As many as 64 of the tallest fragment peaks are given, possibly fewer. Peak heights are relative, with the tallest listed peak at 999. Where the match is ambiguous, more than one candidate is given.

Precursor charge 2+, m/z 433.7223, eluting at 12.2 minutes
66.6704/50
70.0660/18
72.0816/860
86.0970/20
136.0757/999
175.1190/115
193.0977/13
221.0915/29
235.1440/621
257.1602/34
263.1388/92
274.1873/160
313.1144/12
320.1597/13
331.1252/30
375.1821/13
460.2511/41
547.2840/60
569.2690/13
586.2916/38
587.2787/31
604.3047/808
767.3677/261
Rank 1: VYGSGEVR, probability 99%
Modified residues: none | Calculated mass: 865.4294 Da | Precursor mass error: +0.8 ppm | Intensity explained: 97% | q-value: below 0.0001 | Taxon: Myxococcus xanthus | Neutral mass: 865.430 Da | Order not shown by the fragments: G5-E6
Marked peaks:
| m/z | ion |
|---|---|
| 136.0757 | imm(Y) |
| 72.0816 | imm(V) |
| 604.3047 | y_6 |
| 235.1440 | a_2 |
| 767.3677 | y_7 |
| 274.1873 | y_2 |
| 175.1190 | y_1 |
| 263.1388 | b_2 |
| 547.2840 | y_5 |
| 460.2511 | y_4 |
| 586.2916 | y_6-H2O |
| 257.1602 | y_2-NH3 |
| 587.2787 | y_6-NH3 |
| 331.1252 | internal GSGE |
| 221.0915 | internal YG |
| 375.1821 | y_7-H2O 2+ |
| 320.1597 | b_3 |
| 193.0977 | internal YG-CO |

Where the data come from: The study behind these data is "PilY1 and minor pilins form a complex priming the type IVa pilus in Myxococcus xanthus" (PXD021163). This one is from Myxococcus xanthus DK 1622. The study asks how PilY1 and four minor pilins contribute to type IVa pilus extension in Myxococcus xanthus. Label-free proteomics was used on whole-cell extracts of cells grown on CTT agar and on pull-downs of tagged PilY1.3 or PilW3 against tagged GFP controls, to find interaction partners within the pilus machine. Cleaved with trypsin. The mass spectrometer used for acquisition was Q Exactive.